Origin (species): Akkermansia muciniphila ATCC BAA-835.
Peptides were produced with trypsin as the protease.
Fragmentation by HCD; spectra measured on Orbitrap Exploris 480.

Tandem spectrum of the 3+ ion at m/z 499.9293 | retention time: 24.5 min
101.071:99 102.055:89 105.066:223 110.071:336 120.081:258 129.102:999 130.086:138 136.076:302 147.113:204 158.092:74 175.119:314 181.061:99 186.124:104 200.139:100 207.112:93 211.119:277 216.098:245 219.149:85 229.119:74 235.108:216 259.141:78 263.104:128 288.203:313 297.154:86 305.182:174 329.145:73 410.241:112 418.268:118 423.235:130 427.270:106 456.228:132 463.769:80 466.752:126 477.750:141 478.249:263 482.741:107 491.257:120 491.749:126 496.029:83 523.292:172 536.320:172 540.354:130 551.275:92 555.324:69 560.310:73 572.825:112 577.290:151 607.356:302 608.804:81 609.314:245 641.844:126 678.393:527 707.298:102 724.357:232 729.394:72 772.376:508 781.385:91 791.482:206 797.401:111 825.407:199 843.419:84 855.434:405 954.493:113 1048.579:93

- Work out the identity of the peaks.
  147.11,y1 +K
536.32,y5
607.36,y6 +A
678.39,y7 +A
791.48,y8 +I
1048.58,y10 +EQ
560.31,y11++ +A
641.84,y12++ +Y
216.10,b2 +SQ
707.30,b6
129.10,y1-H2O
130.09,y1-NH3
329.15,int. AEQ
101.07,Q immonium
102.06,E immonium
120.08,F immonium
136.08,Y immonium

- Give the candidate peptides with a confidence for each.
  SQYAEQIAAGFGKK
ID confidence: very high, 99%
Other contenders: none close
Probable second peptide in the scan: KANIIKIDFVGNEHISAK (4+, m/z 500.04): b2 200.14, y3 305.18, y4 418.27, b4 427.27, b5 540.35, y5 555.32, y8 855.43